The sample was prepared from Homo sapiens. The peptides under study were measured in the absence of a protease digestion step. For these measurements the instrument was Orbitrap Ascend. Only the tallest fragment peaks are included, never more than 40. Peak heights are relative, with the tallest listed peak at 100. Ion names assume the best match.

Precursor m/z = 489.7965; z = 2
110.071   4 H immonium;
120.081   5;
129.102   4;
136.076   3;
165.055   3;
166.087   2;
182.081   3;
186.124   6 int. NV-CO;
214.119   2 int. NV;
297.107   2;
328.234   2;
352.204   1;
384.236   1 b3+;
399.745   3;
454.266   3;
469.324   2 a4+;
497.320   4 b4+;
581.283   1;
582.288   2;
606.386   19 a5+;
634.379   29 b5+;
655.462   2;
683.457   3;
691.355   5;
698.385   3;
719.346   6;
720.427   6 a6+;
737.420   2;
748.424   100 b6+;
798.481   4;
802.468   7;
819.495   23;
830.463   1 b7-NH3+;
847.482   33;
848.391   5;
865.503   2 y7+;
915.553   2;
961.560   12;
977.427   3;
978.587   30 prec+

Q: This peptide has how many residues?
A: It has 8 residues.

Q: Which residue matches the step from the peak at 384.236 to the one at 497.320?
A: gap=113.084; residue=leucine or isoleucine (L/I); residue mass=113.084

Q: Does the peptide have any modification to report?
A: Modifications to report: none.

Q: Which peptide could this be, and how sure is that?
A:
1. IRNLHNVL [99%]

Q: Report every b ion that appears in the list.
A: b3, b4, b5 and b6.

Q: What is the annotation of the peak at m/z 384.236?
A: m/z 384.236, ion b3+, the first 3 residues (IRN), charge 1+.

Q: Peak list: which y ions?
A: y7.